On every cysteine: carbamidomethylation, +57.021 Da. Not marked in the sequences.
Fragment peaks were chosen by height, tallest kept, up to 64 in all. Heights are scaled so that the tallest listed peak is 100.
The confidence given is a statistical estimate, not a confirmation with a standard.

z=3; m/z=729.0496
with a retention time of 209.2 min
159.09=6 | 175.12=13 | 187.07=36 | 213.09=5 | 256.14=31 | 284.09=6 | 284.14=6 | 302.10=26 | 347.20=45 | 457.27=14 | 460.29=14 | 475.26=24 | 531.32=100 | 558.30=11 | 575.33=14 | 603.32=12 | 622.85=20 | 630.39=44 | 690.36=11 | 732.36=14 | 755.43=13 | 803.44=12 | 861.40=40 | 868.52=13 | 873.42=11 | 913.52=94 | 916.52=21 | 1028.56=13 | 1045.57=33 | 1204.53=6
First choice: IGKEIDVLIDEVEEQGSVGR
Match confidence: 0.90
Modifications: none | Formula: C93H157N25O35 | Mass error: -0.2 ppm | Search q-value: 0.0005 | From protein: Ribosomal protein uS12 methylthiotransferase RimO (rimO, Q88NL0) | Residues: 381-400 | Observed mass: 2184.127 Da | Order not fixed by the main ion series: I1-V7, D10-V12, G16-G19
Annotation: {"y1": 175.12, "y5": 475.26, "y6": 603.32, "y7": 732.36, "b7": 755.43, "y8": 861.40, "b8": 868.52, "y11": 1204.53}

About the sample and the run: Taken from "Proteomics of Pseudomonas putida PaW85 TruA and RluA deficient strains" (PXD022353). Biological source: Pseudomonas putida KT2440. Proteolysis was carried out with trypsin. Spectra were acquired on LTQ Orbitrap XL.